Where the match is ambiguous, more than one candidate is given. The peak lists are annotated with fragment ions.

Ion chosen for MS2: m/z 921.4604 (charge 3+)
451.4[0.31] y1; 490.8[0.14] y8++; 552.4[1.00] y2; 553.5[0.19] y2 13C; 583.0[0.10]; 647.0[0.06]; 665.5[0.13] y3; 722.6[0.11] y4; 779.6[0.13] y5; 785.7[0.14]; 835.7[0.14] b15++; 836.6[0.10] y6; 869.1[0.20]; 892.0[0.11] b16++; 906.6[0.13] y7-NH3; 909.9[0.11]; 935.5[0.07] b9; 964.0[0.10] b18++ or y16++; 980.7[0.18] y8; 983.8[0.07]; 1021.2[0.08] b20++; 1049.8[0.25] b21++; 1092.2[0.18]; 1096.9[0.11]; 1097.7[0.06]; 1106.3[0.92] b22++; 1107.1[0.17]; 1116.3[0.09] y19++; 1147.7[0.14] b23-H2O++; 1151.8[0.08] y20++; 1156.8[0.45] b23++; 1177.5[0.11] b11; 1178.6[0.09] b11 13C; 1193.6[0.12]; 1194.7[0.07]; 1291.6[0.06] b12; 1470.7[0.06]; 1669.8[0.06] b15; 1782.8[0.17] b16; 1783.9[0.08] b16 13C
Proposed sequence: NFQAAC(cam)SGVEINYQSIGSGGGITK(tmtpro) - secure
PTMs: carbamidomethylation on C6 and a TMTpro tag on K24; Chemical formula: C112[13C]7H189N31[15N]2O40S; Calculated monoisotopic mass: 2761.3666 Da; Precursor mass error: -2.6 ppm; Intensity explained: 79%; Cleavages seen: 13 of 23; Taxon: Streptomyces venezuelae; Measured neutral mass: 2761.359 Da; Order taken from the database: N1-A4, C6-V9, E10-I11, Y13-S15, G17-S18

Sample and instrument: The sample derives from Streptomyces venezuelae. The study asks how the response regulator MtrA controls development in Streptomyces venezuelae, whose deletion mutant is bald on R2YE but sporulates on MYM agar. Wild-type and mtrA deletion strains were grown on MYM or R2YE (without glucose) agar and compared by TMT-multiplexed proteomics. Sample details: strain: NRRL B-65442; material: mycelium from agar colonies; time: 5 days; mixed channels: wild type and mtrA deletion, each on MYM agar and R2YE agar; genome: NZ_CP018074.1. Enzyme used for proteolysis: trypsin. Instrument = Orbitrap Eclipse; fragmentation = CID. Fragment masses are of low resolution, good to about 0.5 m/z.